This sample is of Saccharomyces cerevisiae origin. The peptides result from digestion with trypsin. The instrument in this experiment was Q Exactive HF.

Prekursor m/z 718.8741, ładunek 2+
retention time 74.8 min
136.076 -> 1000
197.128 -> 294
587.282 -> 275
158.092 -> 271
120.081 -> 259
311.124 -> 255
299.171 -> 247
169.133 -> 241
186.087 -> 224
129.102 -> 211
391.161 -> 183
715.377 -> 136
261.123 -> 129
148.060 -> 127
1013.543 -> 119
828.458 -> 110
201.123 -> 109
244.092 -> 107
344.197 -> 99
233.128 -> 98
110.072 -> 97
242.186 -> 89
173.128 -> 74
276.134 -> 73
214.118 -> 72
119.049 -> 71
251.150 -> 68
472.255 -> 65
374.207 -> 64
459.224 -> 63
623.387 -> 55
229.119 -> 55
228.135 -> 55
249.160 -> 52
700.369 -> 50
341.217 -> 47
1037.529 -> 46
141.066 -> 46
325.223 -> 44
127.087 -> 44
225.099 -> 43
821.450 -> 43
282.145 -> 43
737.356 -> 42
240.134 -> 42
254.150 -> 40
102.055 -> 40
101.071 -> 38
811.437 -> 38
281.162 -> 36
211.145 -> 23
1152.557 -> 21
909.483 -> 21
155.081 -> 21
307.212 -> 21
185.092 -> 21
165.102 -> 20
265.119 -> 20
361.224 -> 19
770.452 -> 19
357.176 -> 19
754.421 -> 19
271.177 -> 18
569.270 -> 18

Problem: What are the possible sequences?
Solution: NALKPVFQDLYE, probability 99%

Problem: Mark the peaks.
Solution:
ion	m/z
y1	148.06
y2	311.12
b2	186.09
b3	299.17
b6	623.39
b7	770.45
b9	1013.54
b3-18	281.16
b3-17	282.15
a2	158.09
a3	271.18
internal PV-28	169.13
internal PV	197.13
internal DL-28	201.12
internal DL	229.12
internal LK	242.19
internal QD	244.09
internal FQ	276.13
internal KPV	325.22
internal PVF	344.20
internal QDL	357.18
internal FQD	391.16
internal PVFQ	472.26
internal PVFQD	587.28
internal PVFQDL	700.37
imm. Q	101.07
imm. E	102.06
imm. F	120.08
imm. Y	136.08

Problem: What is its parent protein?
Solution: Ketol-acid reductoisomerase, mitochondrial (ILV5, P06168), residues 333 to 344.

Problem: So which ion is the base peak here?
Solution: Ion: imm. Y. m/z: 136.076. Corresponds to the immonium ion of tyrosine.

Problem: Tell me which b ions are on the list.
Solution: b2, b3, b6, b7 and b9.